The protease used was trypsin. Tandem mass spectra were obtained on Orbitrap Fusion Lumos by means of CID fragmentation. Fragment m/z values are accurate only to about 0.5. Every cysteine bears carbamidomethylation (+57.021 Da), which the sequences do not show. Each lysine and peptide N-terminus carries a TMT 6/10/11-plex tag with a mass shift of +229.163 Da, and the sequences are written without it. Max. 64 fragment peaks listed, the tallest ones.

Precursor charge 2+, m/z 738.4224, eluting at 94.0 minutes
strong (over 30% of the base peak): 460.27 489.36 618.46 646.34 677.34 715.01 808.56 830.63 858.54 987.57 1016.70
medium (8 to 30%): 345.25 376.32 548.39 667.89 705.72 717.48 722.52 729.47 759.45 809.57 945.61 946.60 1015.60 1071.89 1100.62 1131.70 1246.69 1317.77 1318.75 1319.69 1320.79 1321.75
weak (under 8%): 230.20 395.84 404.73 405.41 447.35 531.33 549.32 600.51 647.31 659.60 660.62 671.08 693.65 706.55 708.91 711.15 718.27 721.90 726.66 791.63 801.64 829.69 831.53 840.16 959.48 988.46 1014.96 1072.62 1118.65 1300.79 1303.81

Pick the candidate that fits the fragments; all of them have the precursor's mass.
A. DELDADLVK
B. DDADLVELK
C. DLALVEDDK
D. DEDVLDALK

B, which is DDADLVELK.

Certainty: 99%
Marked peaks:
  345.25 b1
  376.32 y1
  460.27 b2
  489.36 y2
  531.33 b3
  600.51 y3-H2O
  618.46 y3
  646.34 b4
  647.31 b4 isotope
  717.48 y4
  729.47 prec-H2O++
  759.45 b5
  830.63 y5
  831.53 y5 isotope
  858.54 b6
  945.61 y6
  946.60 y6 isotope
  959.48 a7
  987.57 b7
  988.46 b7 isotope
  1016.70 y7
  1072.62 a8
  1100.62 b8
  1131.70 y8